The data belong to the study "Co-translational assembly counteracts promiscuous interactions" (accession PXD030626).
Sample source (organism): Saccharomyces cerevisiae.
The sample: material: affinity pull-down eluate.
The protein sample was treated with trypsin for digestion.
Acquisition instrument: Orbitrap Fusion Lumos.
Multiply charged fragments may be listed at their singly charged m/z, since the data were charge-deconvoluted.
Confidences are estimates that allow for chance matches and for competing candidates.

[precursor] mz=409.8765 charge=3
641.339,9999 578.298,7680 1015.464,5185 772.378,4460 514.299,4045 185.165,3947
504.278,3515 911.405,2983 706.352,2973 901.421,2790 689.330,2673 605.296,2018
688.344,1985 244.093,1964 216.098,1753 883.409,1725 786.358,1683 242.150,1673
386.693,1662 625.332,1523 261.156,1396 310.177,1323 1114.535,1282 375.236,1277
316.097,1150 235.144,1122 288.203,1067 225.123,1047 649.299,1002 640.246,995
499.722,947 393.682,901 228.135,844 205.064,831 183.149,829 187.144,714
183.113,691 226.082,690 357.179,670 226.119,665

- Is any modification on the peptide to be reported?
  The answer is no.

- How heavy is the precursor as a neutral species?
  M = (m/z − 1.00728) × 3 = 1226.608 Da.

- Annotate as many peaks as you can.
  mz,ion
375.24,y3
504.28,y4
641.34,y5
772.38,y6
386.69,y6^2
901.42,y7
1015.46,y8
883.41,y7-H2O
499.72,y8-NH3^2
310.18,b3-NH3
185.17,a2
216.10,int. NE-CO
226.08,int. NE-H2O
228.14,int. IN
244.09,int. NE
357.18,int. INE

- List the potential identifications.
  VINEMHETVR, almost certain

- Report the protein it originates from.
  Kelch repeat-containing protein 2 (KEL2, P50090), residues 733 to 742.

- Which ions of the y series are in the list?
  y3, y4, y5, y6, y7 and y8.

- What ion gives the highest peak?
  For m/z 641.339, the assignment is y5: the last 5 residues (HETVR), charge 1+.